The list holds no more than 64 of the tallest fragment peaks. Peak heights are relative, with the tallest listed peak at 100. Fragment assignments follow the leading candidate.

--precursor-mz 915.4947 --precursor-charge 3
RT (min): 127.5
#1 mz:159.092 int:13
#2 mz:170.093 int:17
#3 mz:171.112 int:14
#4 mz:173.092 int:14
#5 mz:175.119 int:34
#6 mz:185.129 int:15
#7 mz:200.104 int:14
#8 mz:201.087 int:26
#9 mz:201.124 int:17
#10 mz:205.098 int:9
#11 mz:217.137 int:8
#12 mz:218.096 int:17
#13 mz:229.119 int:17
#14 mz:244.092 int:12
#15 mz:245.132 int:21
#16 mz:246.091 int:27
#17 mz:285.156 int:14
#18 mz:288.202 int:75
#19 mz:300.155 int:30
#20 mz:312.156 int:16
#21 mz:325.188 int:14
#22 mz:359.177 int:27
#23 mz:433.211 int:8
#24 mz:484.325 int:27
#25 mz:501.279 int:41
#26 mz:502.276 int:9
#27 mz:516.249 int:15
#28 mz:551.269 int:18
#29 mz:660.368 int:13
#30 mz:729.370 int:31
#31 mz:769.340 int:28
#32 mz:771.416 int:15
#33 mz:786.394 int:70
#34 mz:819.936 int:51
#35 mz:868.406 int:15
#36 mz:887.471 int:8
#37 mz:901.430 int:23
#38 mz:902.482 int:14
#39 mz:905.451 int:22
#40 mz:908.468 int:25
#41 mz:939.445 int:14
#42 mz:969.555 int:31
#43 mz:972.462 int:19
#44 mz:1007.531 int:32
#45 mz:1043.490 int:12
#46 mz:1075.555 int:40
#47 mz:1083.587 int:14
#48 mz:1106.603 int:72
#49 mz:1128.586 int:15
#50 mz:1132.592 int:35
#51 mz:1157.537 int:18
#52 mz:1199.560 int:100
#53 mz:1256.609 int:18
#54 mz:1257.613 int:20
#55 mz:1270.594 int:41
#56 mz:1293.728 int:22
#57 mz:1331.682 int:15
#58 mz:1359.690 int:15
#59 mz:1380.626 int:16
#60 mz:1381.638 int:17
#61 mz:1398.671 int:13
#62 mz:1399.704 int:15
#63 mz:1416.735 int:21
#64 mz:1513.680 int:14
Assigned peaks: 175.119 (y1); 185.129 (b2); 285.156 (int. GLN); 288.202 (y2); 660.368 (y6); 771.416 (b8); 819.936 (y16 2+); 905.451 (y8); 908.468 (b9); 1007.531 (b10); 1075.555 (y10); 1106.603 (b11); 1257.613 (y12-NH3); 1331.682 (y13)
Possible peptides:
* IALMAEAAHVVPPIGAQGLNMSLGDLR - very likely
Modifications: none
Formula: C120H202N34O35S2
Mass error: +4.0 ppm
Share of listed intensity explained: 29%
Backbone bonds with an ion: 11 of 26
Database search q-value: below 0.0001
Neutral mass: 2743.462 Da
Probably co-isolated: NMITGAAQMDGAILVVNAADGPMPQTR (3+), giving 246.091 (b2); 359.177 (b3); 501.279 (y4); 729.370 (y6); 786.394 (y7); 972.462 (y9); 1043.490 (y10); 1157.537 (y11); 1256.609 (y12)

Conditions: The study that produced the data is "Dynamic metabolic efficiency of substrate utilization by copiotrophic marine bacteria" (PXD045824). Species in the dataset: Alteromonas macleodii and Ruegeria pomeroyi DSS-3. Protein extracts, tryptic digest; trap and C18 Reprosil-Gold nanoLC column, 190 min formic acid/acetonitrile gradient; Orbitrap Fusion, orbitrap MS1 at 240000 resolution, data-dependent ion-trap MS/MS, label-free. The protease here was trypsin. The spectra were recorded on Orbitrap Fusion.